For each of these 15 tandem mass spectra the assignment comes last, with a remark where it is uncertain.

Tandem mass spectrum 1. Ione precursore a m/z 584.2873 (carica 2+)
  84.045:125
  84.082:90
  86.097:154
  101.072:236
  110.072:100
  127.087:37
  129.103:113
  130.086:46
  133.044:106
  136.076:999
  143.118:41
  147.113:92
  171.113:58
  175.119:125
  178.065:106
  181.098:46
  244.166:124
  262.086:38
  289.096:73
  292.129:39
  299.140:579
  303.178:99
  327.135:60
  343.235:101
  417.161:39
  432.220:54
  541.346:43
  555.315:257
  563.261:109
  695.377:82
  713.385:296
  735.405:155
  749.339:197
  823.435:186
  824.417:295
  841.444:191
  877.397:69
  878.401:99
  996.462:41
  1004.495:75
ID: YYQGTPS[Formyl]PVK [85%]; alternatively none of these [15%]
Matched intensity: 66%
Precursor neutral mass: 1166.560 Da
Labelled peaks:
  84.045:125 immonium Q-NH3
  84.082:90 immonium K-NH3
  86.097:154 n/a
  101.072:236 immonium Q
  110.072:100 n/a
  127.087:37 n/a
  129.103:113 y1-H2O
  130.086:46 y1-NH3
  133.044:106 n/a
  136.076:999 immonium Y
  143.118:41 n/a
  147.113:92 y1
  171.113:58 n/a
  175.119:125 n/a
  178.065:106 n/a
  181.098:46 n/a
  244.166:124 n/a
  262.086:38 n/a
  289.096:73 n/a
  292.129:39 int YQ
  299.140:579 a2
  303.178:99 n/a
  327.135:60 b2
  343.235:101 y3
  417.161:39 n/a
  432.220:54 n/a
  541.346:43 n/a
  555.315:257 y5
  563.261:109 n/a
  695.377:82 y7-H2O
  713.385:296 y7
  735.405:155 n/a
  749.339:197 n/a
  823.435:186 y8-H2O
  824.417:295 y8-NH3
  841.444:191 y8
  877.397:69 n/a
  878.401:99 n/a
  996.462:41 n/a
  1004.495:75 n/a

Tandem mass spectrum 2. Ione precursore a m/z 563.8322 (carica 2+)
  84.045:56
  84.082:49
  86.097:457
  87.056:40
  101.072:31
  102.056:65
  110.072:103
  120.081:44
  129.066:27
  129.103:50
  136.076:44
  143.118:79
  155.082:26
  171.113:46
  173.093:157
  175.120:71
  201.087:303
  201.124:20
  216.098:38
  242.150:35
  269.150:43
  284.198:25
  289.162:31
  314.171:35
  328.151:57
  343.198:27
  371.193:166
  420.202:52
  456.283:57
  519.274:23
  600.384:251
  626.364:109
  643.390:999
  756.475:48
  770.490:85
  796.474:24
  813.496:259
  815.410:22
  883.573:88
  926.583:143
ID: AELGIPK[Carbamyl]SIR [90%]
Matched intensity: 72%
Precursor neutral mass: 1125.650 Da
Labelled peaks:
  84.045:56 immonium E-H2O
  84.082:49 n/a
  86.097:457 immonium L/I
  87.056:40 n/a
  101.072:31 n/a
  102.056:65 immonium E
  110.072:103 n/a
  120.081:44 n/a
  129.066:27 n/a
  129.103:50 n/a
  136.076:44 n/a
  143.118:79 int LG-CO
  155.082:26 n/a
  171.113:46 int LG
  173.093:157 a2
  175.120:71 y1
  201.087:303 b2
  201.124:20 int SI
  216.098:38 n/a
  242.150:35 n/a
  269.150:43 n/a
  284.198:25 int LGI
  289.162:31 n/a
  314.171:35 b3
  328.151:57 n/a
  343.198:27 a4
  371.193:166 b4
  420.202:52 n/a
  456.283:57 n/a
  519.274:23 n/a
  600.384:251 n/a
  626.364:109 y5-NH3
  643.390:999 y5
  756.475:48 y6
  770.490:85 n/a
  796.474:24 y7-NH3
  813.496:259 y7
  815.410:22 n/a
  883.573:88 n/a
  926.583:143 y8

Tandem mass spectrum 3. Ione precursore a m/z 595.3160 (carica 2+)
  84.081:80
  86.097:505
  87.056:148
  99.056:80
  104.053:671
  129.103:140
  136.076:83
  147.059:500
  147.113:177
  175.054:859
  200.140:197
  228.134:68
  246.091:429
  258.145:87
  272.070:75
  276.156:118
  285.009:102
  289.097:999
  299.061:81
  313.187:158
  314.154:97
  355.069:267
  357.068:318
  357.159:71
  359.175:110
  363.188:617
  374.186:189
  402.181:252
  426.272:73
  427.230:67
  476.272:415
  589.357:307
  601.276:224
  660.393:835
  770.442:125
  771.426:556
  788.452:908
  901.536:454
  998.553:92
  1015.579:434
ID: [Carbamyl]-MNIQALLSEK [90%]
Matched intensity: 86%
Protein's organism: Enterobacter cloacae
Precursor neutral mass: 1188.617 Da
Labelled peaks:
  84.081:80 immonium K-NH3
  86.097:505 immonium L/I
  87.056:148 immonium N
  99.056:80 n/a
  104.053:671 immonium M
  129.103:140 y1-H2O
  136.076:83 n/a
  147.059:500 a1
  147.113:177 y1
  175.054:859 b1
  200.140:197 int NI-CO
  228.134:68 int NI
  246.091:429 n/a
  258.145:87 y2-H2O
  272.070:75 b2-NH3
  276.156:118 y2
  285.009:102 n/a
  289.097:999 b2
  299.061:81 n/a
  313.187:158 int IQA
  314.154:97 n/a
  355.069:267 n/a
  357.068:318 n/a
  357.159:71 n/a
  359.175:110 n/a
  363.188:617 y3
  374.186:189 a3
  402.181:252 b3
  426.272:73 int IQAL
  427.230:67 int NIQA
  476.272:415 y4
  589.357:307 y5
  601.276:224 b5
  660.393:835 y6
  770.442:125 y7-H2O
  771.426:556 y7-NH3
  788.452:908 y7
  901.536:454 y8
  998.553:92 y9-NH3
  1015.579:434 y9

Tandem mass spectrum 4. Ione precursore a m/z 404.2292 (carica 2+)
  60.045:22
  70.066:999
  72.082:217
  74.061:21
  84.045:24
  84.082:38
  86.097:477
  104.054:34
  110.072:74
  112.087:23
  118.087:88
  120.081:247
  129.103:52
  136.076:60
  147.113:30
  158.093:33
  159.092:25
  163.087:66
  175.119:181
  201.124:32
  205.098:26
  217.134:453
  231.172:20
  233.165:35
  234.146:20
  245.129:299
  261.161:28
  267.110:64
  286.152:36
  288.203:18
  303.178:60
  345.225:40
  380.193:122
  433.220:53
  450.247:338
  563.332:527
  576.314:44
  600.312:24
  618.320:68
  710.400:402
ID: PFIFGAR [99%]
Matched intensity: 78%
Protein's organism: Enterobacter cloacae
Precursor neutral mass: 806.444 Da
Labelled peaks:
  60.045:22 n/a
  70.066:999 immonium P
  72.082:217 n/a
  74.061:21 n/a
  84.045:24 n/a
  84.082:38 n/a
  86.097:477 immonium L/I
  104.054:34 n/a
  110.072:74 n/a
  112.087:23 immonium R-NH3
  118.087:88 n/a
  120.081:247 immonium F
  129.103:52 n/a
  136.076:60 n/a
  147.113:30 n/a
  158.093:33 y1-NH3
  159.092:25 n/a
  163.087:66 n/a
  175.119:181 y1
  201.124:32 n/a
  205.098:26 int FG
  217.134:453 a2
  231.172:20 n/a
  233.165:35 int FI-CO
  234.146:20 n/a
  245.129:299 b2
  261.161:28 int FI
  267.110:64 n/a
  286.152:36 y3-NH3
  288.203:18 n/a
  303.178:60 y3
  345.225:40 n/a
  380.193:122 n/a
  433.220:53 y4-NH3
  450.247:338 y4
  563.332:527 y5
  576.314:44 n/a
  600.312:24 n/a
  618.320:68 n/a
  710.400:402 y6

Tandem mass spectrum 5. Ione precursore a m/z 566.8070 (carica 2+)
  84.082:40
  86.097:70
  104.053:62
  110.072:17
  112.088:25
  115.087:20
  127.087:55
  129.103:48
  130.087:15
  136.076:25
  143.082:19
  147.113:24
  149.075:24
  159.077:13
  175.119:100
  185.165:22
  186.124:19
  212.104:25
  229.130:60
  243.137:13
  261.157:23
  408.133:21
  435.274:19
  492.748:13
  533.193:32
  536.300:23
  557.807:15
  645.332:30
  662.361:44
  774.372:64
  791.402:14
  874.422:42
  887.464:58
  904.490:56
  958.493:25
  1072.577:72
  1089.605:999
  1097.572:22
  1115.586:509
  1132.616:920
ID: GK[Carbamyl]LETETRR [45%]; alternatively [Carbamyl]-GKLETETRR [40%]; alternatively none of these [15%]
Protein's organism: Enterobacter cloacae
Precursor neutral mass: 1131.599 Da
Labelled peaks for the first candidate:
  84.082:40 n/a
  86.097:70 immonium L/I
  104.053:62 n/a
  110.072:17 n/a
  112.088:25 immonium R-NH3
  115.087:20 n/a
  127.087:55 n/a
  129.103:48 n/a
  130.087:15 n/a
  136.076:25 n/a
  143.082:19 n/a
  147.113:24 n/a
  149.075:24 n/a
  159.077:13 n/a
  175.119:100 y1
  185.165:22 n/a
  186.124:19 n/a
  212.104:25 b2-NH3
  229.130:60 b2
  243.137:13 n/a
  261.157:23 n/a
  408.133:21 n/a
  435.274:19 n/a
  492.748:13 n/a
  533.193:32 n/a
  536.300:23 n/a
  557.807:15 parent-H2O(2+)
  645.332:30 y5-NH3
  662.361:44 y5
  774.372:64 y6-NH3
  791.402:14 y6
  874.422:42 n/a
  887.464:58 y7-NH3
  904.490:56 y7
  958.493:25 b8
  1072.577:72 n/a
  1089.605:999 n/a
  1097.572:22 n/a
  1115.586:509 n/a
  1132.616:920 parent

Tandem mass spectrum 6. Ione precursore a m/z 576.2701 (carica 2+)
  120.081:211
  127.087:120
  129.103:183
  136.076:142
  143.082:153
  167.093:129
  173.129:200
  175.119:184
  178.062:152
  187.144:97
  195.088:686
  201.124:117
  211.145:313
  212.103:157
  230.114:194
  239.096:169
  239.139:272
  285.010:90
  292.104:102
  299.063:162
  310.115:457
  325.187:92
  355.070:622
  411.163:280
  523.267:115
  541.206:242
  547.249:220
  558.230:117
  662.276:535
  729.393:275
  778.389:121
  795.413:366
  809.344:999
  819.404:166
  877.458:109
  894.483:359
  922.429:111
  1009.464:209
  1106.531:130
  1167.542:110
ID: AASLFN[Deamidated]DEQR [98%]
Matched intensity: 32%
Protein's organism: Enterobacter cloacae
Precursor neutral mass: 1150.526 Da
Labelled peaks:
  120.081:211 immonium F
  127.087:120 n/a
  129.103:183 n/a
  136.076:142 n/a
  143.082:153 b2
  167.093:129 n/a
  173.129:200 n/a
  175.119:184 y1
  178.062:152 n/a
  187.144:97 n/a
  195.088:686 n/a
  201.124:117 n/a
  211.145:313 n/a
  212.103:157 b3-H2O
  230.114:194 b3
  239.096:169 n/a
  239.139:272 n/a
  285.010:90 n/a
  292.104:102 n/a
  299.063:162 n/a
  310.115:457 n/a
  325.187:92 b4-H2O
  355.070:622 n/a
  411.163:280 n/a
  523.267:115 n/a
  541.206:242 n/a
  547.249:220 y4
  558.230:117 n/a
  662.276:535 y5
  729.393:275 n/a
  778.389:121 n/a
  795.413:366 n/a
  809.344:999 y6
  819.404:166 n/a
  877.458:109 n/a
  894.483:359 n/a
  922.429:111 y7
  1009.464:209 y8
  1106.531:130 n/a
  1167.542:110 n/a

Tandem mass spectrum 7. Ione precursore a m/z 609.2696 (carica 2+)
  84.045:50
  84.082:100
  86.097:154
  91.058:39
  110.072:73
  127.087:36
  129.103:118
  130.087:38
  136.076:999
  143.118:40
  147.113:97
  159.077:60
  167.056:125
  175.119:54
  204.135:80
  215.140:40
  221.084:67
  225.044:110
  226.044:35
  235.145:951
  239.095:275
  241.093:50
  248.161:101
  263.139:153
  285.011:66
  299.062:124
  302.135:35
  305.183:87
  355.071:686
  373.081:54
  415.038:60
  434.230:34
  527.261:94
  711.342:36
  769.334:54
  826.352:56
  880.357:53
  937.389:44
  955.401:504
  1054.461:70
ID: YVEDNYE[Carbamidomethyl]TK [65%]; alternatively none of these [35%]
Precursor neutral mass: 1216.525 Da
Labelled peaks:
  84.045:50 immonium E-H2O
  84.082:100 immonium K-NH3
  86.097:154 n/a
  91.058:39 n/a
  110.072:73 n/a
  127.087:36 n/a
  129.103:118 y1-H2O
  130.087:38 y1-NH3
  136.076:999 immonium Y
  143.118:40 n/a
  147.113:97 y1
  159.077:60 n/a
  167.056:125 n/a
  175.119:54 n/a
  204.135:80 n/a
  215.140:40 n/a
  221.084:67 n/a
  225.044:110 n/a
  226.044:35 n/a
  235.145:951 a2
  239.095:275 n/a
  241.093:50 n/a
  248.161:101 y2
  263.139:153 b2
  285.011:66 n/a
  299.062:124 n/a
  302.135:35 n/a
  305.183:87 n/a
  355.071:686 n/a
  373.081:54 n/a
  415.038:60 n/a
  434.230:34 y3
  527.261:94 n/a
  711.342:36 y5
  769.334:54 n/a
  826.352:56 y6
  880.357:53 n/a
  937.389:44 y7-H2O
  955.401:504 y7
  1054.461:70 y8

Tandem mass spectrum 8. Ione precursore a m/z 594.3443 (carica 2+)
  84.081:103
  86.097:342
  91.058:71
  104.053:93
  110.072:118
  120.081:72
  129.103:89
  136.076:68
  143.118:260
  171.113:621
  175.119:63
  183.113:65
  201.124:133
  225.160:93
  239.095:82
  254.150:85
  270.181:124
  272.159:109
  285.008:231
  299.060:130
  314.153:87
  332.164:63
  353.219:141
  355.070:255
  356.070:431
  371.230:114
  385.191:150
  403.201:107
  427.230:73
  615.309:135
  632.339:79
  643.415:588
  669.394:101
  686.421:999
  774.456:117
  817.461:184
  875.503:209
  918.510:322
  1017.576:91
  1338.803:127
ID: VAVTMPSAK[Carbamyl]LK [40%]; alternatively none of these [60%]
Precursor neutral mass: 1186.674 Da
Labelled peaks:
  84.081:103 immonium K-NH3
  86.097:342 immonium L/I
  91.058:71 n/a
  104.053:93 immonium M
  110.072:118 n/a
  120.081:72 n/a
  129.103:89 y1-H2O
  136.076:68 n/a
  143.118:260 a2
  171.113:621 b2
  175.119:63 n/a
  183.113:65 int VT-H2O
  201.124:133 int VT
  225.160:93 n/a
  239.095:82 n/a
  254.150:85 int AVT-H2O
  270.181:124 b3
  272.159:109 int AVT
  285.008:231 n/a
  299.060:130 n/a
  314.153:87 int VTM-H2O
  332.164:63 int VTM
  353.219:141 b4-H2O
  355.070:255 n/a
  356.070:431 n/a
  371.230:114 b4
  385.191:150 n/a
  403.201:107 int AVTM
  427.230:73 int PSAK[Carbamyl]
  615.309:135 n/a
  632.339:79 n/a
  643.415:588 n/a
  669.394:101 y6-NH3
  686.421:999 y6
  774.456:117 n/a
  817.461:184 y7
  875.503:209 n/a
  918.510:322 y8
  1017.576:91 y9
  1338.803:127 n/a

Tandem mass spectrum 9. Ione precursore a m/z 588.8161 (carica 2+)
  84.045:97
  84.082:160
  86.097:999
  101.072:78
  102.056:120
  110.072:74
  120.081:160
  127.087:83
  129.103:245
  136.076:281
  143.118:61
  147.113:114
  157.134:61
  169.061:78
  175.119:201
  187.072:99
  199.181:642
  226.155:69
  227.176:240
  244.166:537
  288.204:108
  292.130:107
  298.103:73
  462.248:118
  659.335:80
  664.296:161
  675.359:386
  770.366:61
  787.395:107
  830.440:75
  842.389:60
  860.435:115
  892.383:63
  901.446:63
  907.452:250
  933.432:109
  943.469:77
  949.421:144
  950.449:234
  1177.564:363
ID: ILYQEK[Carbamyl]DPK [90%]
Matched intensity: 57%
Protein's organism: Enterobacter cloacae
Precursor neutral mass: 1175.618 Da
Labelled peaks:
  84.045:97 immonium E-H2O
  84.082:160 immonium K-NH3
  86.097:999 immonium L/I
  101.072:78 immonium Q
  102.056:120 immonium E
  110.072:74 n/a
  120.081:160 n/a
  127.087:83 n/a
  129.103:245 y1-H2O
  136.076:281 immonium Y
  143.118:61 n/a
  147.113:114 y1
  157.134:61 n/a
  169.061:78 n/a
  175.119:201 n/a
  187.072:99 n/a
  199.181:642 a2
  226.155:69 y2-H2O
  227.176:240 b2
  244.166:537 y2
  288.204:108 n/a
  292.130:107 int YQ
  298.103:73 n/a
  462.248:118 n/a
  659.335:80 y5
  664.296:161 n/a
  675.359:386 n/a
  770.366:61 y6-NH3
  787.395:107 y6
  830.440:75 n/a
  842.389:60 n/a
  860.435:115 n/a
  892.383:63 n/a
  901.446:63 n/a
  907.452:250 n/a
  933.432:109 y7-NH3
  943.469:77 n/a
  949.421:144 n/a
  950.449:234 n/a
  1177.564:363 n/a

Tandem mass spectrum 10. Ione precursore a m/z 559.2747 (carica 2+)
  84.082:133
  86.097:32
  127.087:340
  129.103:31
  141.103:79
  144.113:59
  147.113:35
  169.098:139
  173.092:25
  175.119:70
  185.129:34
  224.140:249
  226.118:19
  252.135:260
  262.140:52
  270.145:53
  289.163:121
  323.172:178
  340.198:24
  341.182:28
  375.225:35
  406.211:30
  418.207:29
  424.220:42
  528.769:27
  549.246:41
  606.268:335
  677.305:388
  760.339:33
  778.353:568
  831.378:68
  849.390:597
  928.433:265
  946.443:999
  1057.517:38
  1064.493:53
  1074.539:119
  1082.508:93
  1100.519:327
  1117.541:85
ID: K[Carbamyl]PATAGMENR [85%]; alternatively [Carbamyl]-KPATAGMENR [5%]
Matched intensity: 73%
Precursor neutral mass: 1116.535 Da
Labelled peaks for the first candidate:
  84.082:133 n/a
  86.097:32 n/a
  127.087:340 n/a
  129.103:31 n/a
  141.103:79 int PA-CO
  144.113:59 a1
  147.113:35 n/a
  169.098:139 int PA
  173.092:25 int AT
  175.119:70 y1
  185.129:34 n/a
  224.140:249 n/a
  226.118:19 n/a
  252.135:260 b2-NH3
  262.140:52 n/a
  270.145:53 int PAT
  289.163:121 y2
  323.172:178 b3-NH3
  340.198:24 b3
  341.182:28 int PATA
  375.225:35 n/a
  406.211:30 n/a
  418.207:29 y3
  424.220:42 b4-NH3
  528.769:27 n/a
  549.246:41 y4
  606.268:335 y5
  677.305:388 y6
  760.339:33 y7-H2O
  778.353:568 y7
  831.378:68 y8-H2O
  849.390:597 y8
  928.433:265 y9-H2O
  946.443:999 y9
  1057.517:38 n/a
  1064.493:53 n/a
  1074.539:119 n/a
  1082.508:93 n/a
  1100.519:327 n/a
  1117.541:85 parent

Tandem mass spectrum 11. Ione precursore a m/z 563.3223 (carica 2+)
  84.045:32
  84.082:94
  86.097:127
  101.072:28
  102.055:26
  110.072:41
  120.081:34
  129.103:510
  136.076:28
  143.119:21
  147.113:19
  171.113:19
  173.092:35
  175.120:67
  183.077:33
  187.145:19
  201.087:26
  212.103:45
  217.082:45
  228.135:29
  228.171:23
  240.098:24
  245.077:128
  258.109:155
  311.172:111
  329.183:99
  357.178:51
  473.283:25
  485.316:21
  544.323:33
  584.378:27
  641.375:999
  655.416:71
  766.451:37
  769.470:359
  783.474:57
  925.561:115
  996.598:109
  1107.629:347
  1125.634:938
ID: EAGVKPAGLGAR [99%]
Matched intensity: 69%
Precursor neutral mass: 1124.630 Da
Labelled peaks:
  84.045:32 immonium E-H2O
  84.082:94 immonium K-NH3
  86.097:127 immonium L/I
  101.072:28 n/a
  102.055:26 a1
  110.072:41 n/a
  120.081:34 n/a
  129.103:510 n/a
  136.076:28 n/a
  143.119:21 int GL-CO
  147.113:19 n/a
  171.113:19 int GL
  173.092:35 a2
  175.120:67 y1
  183.077:33 b2-H2O
  187.145:19 n/a
  201.087:26 b2
  212.103:45 n/a
  217.082:45 n/a
  228.135:29 int AGV
  228.171:23 int VK
  240.098:24 b3-H2O
  245.077:128 n/a
  258.109:155 b3
  311.172:111 n/a
  329.183:99 a4
  357.178:51 b4
  473.283:25 y5
  485.316:21 n/a
  544.323:33 y6
  584.378:27 n/a
  641.375:999 y7
  655.416:71 n/a
  766.451:37 n/a
  769.470:359 y8
  783.474:57 n/a
  925.561:115 y10
  996.598:109 y11
  1107.629:347 n/a
  1125.634:938 parent

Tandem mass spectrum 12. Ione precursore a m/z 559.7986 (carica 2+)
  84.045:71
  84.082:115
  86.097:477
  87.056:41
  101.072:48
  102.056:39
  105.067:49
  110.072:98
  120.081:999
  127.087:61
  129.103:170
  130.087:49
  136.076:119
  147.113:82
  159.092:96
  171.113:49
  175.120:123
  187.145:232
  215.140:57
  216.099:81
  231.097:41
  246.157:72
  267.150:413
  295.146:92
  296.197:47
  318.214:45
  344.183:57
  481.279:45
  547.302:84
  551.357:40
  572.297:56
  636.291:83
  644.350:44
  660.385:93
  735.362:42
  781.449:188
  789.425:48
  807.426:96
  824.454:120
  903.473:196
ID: FFTELYK[Carbamyl]K [55%]; alternatively none of these [45%]
Precursor neutral mass: 1117.583 Da
Labelled peaks:
  84.045:71 immonium E-H2O
  84.082:115 immonium K-NH3
  86.097:477 immonium L/I
  87.056:41 n/a
  101.072:48 n/a
  102.056:39 immonium E
  105.067:49 n/a
  110.072:98 n/a
  120.081:999 immonium F
  127.087:61 n/a
  129.103:170 y1-H2O
  130.087:49 y1-NH3
  136.076:119 immonium Y
  147.113:82 y1
  159.092:96 n/a
  171.113:49 n/a
  175.120:123 n/a
  187.145:232 n/a
  215.140:57 n/a
  216.099:81 n/a
  231.097:41 int TE
  246.157:72 n/a
  267.150:413 a2
  295.146:92 b2
  296.197:47 n/a
  318.214:45 y2
  344.183:57 int TEL
  481.279:45 y3
  547.302:84 n/a
  551.357:40 n/a
  572.297:56 n/a
  636.291:83 n/a
  644.350:44 n/a
  660.385:93 n/a
  735.362:42 n/a
  781.449:188 n/a
  789.425:48 n/a
  807.426:96 y6-NH3
  824.454:120 y6
  903.473:196 n/a

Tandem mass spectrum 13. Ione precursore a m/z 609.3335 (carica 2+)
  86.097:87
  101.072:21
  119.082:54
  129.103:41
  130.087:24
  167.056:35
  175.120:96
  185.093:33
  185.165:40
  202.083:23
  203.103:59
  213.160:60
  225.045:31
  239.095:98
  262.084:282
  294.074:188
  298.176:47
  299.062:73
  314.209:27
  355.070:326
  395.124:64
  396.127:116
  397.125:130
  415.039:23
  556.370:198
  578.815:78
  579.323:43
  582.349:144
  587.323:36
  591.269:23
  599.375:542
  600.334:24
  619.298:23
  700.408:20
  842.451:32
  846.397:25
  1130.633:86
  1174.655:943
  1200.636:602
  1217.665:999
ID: unassigned
Precursor neutral mass: 1216.652 Da

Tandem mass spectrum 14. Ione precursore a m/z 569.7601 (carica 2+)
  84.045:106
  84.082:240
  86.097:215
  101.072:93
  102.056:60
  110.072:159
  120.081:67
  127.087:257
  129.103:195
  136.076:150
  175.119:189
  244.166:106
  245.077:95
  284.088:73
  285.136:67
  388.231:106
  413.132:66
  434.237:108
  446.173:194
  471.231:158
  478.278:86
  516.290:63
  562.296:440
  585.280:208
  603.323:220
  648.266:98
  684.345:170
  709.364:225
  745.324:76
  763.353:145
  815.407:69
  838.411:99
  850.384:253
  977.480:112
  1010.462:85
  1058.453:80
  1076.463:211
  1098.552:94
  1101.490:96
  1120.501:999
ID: QGN[Deamidated]EFGATTGR [95%]
Matched intensity: 25%
Protein's organism: Enterobacter cloacae
Precursor neutral mass: 1137.506 Da
Labelled peaks:
  84.045:106 immonium E-H2O
  84.082:240 n/a
  86.097:215 n/a
  101.072:93 a1
  102.056:60 immonium E
  110.072:159 n/a
  120.081:67 immonium F
  127.087:257 n/a
  129.103:195 n/a
  136.076:150 n/a
  175.119:189 y1
  244.166:106 n/a
  245.077:95 n/a
  284.088:73 b3-NH3
  285.136:67 n/a
  388.231:106 n/a
  413.132:66 b4-NH3
  434.237:108 y4
  446.173:194 n/a
  471.231:158 n/a
  478.278:86 n/a
  516.290:63 n/a
  562.296:440 y6
  585.280:208 n/a
  603.323:220 n/a
  648.266:98 n/a
  684.345:170 n/a
  709.364:225 y7
  745.324:76 n/a
  763.353:145 n/a
  815.407:69 n/a
  838.411:99 y8
  850.384:253 n/a
  977.480:112 n/a
  1010.462:85 y10
  1058.453:80 n/a
  1076.463:211 n/a
  1098.552:94 n/a
  1101.490:96 n/a
  1120.501:999 n/a

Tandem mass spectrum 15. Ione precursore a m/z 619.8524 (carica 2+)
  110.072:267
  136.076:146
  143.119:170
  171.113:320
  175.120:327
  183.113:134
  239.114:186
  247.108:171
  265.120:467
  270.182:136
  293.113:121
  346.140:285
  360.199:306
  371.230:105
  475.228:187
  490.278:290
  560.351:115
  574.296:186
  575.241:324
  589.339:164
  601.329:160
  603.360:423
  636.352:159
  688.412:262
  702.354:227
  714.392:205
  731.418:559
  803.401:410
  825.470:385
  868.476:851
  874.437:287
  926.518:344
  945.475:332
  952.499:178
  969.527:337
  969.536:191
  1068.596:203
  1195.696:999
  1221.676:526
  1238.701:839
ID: GLVTHQLSGK[Carbamyl]R [90%]
Matched intensity: 44%
Protein's organism: Enterobacter cloacae
Precursor neutral mass: 1237.690 Da
Labelled peaks:
  110.072:267 immonium H
  136.076:146 n/a
  143.119:170 a2
  171.113:320 b2
  175.120:327 y1
  183.113:134 n/a
  239.114:186 n/a
  247.108:171 n/a
  265.120:467 n/a
  270.182:136 b3
  293.113:121 n/a
  346.140:285 n/a
  360.199:306 n/a
  371.230:105 b4
  475.228:187 n/a
  490.278:290 y4
  560.351:115 n/a
  574.296:186 n/a
  575.241:324 n/a
  589.339:164 n/a
  601.329:160 n/a
  603.360:423 y5
  636.352:159 b6
  688.412:262 n/a
  702.354:227 n/a
  714.392:205 y6-NH3
  731.418:559 y6
  803.401:410 n/a
  825.470:385 n/a
  868.476:851 y7
  874.437:287 n/a
  926.518:344 n/a
  945.475:332 n/a
  952.499:178 y8-NH3
  969.527:337 y8
  969.536:191 n/a
  1068.596:203 y9
  1195.696:999 n/a
  1221.676:526 n/a
  1238.701:839 parent

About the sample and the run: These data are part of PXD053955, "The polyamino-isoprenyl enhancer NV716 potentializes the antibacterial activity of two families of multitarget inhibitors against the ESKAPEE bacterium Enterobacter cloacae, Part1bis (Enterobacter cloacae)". The origin of the sample is Enterobacter cloacae. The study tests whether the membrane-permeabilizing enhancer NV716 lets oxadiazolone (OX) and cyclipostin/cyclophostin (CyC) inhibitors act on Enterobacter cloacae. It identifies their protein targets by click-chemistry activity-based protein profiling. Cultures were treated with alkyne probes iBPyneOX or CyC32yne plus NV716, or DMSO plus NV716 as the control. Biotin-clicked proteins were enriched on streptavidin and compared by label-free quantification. The digest was prepared with trypsin. MS used: Q Exactive Plus. The software merged each recognised isotope cluster into one peak at charge 1.